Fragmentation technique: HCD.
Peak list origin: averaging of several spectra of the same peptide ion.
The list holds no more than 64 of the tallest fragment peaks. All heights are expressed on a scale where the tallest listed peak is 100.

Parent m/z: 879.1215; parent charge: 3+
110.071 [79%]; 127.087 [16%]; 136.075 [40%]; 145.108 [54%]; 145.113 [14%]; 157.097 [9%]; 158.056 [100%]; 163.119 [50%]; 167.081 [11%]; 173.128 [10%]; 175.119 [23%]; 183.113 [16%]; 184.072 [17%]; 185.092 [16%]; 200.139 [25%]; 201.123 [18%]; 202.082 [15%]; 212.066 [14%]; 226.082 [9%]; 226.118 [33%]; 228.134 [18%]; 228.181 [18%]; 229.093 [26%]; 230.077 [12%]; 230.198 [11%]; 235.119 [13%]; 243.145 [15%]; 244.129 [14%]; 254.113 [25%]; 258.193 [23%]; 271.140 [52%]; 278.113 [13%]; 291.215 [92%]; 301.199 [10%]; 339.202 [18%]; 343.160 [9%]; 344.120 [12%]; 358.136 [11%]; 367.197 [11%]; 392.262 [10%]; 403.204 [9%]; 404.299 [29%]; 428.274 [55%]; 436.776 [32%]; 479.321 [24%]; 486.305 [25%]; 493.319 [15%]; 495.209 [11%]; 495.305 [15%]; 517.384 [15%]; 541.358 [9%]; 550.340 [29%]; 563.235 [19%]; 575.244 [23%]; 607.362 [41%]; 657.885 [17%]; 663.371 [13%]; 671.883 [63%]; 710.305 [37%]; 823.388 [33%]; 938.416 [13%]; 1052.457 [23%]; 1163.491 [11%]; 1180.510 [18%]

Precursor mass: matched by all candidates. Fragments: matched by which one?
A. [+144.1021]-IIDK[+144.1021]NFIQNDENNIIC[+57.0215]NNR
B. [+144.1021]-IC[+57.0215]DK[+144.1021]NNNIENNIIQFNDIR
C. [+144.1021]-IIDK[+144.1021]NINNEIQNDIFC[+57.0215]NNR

Choice C ([+144.1021]-IIDK[+144.1021]NINNEIQNDIFC[+57.0215]NNR). Matches (b and y ions) = 6 for A, 2 for B and 15 for C.

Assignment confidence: 0.99
Assignments: 145.108 is whole tag; 175.119 is y1; 230.198 is a1; 258.193 is b1; 343.160 is internal-NDI; 358.136 is internal-NNE; 403.204 is y3; 436.776 is b5^2; 486.305 is b3; 493.319 is b6^2; 550.340 is b7^2; 563.235 is y4; 607.362 is b8^2; 663.371 is b9-NH3^2; 671.883 is b9^2; 710.305 is y5; 823.388 is y6; 938.416 is y7; 1052.457 is y8; 1163.491 is y9-NH3; 1180.510 is y9